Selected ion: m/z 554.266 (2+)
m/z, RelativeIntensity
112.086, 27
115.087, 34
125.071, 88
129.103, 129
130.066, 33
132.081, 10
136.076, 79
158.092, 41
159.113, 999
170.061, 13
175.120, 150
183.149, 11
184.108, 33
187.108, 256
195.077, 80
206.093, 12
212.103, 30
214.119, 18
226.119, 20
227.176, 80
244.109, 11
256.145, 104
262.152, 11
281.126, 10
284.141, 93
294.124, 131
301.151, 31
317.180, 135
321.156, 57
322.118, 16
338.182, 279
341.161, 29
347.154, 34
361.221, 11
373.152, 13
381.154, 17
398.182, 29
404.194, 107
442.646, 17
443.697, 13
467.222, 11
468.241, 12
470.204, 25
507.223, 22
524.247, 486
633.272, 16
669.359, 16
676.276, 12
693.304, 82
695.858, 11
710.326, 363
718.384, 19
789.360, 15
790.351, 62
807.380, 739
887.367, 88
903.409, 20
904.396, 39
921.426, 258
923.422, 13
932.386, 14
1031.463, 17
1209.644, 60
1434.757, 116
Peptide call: SVNPWGEYR (99%)
Modified residues: none
Matched intensity: 78%
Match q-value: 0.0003
Order taken from the database: S1-V2
Marked peaks: 175.120 y1; 338.182 y2; 467.222 y3; 524.247 y4; 710.326 y5; 807.380 y6; 404.194 y6++; 921.426 y7; 187.108 b2; 301.151 b3; 158.092 y1-NH3; 321.156 y2-NH3; 507.223 y4-NH3; 693.304 y5-NH3; 347.154 y5-NH3++; 790.351 y6-NH3; 903.409 y7-H2O; 904.396 y7-NH3; 159.113 a2; 184.108 internal-NP-CO; 212.103 internal-NP; 214.119 internal-VN; 244.109 internal-WG; 256.145 internal-PW-CO; 284.141 internal-PW; 341.161 internal-PWG; 373.152 internal-WGE; 398.182 internal-NPW; 470.204 internal-PWGE; 633.272 internal-PWGEY; 112.086 immonium R-NH3; 136.076 immonium Y

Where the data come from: Conditions of this sample: material: cell pellet. Digestion was done with trypsin. Instrument: Q Exactive.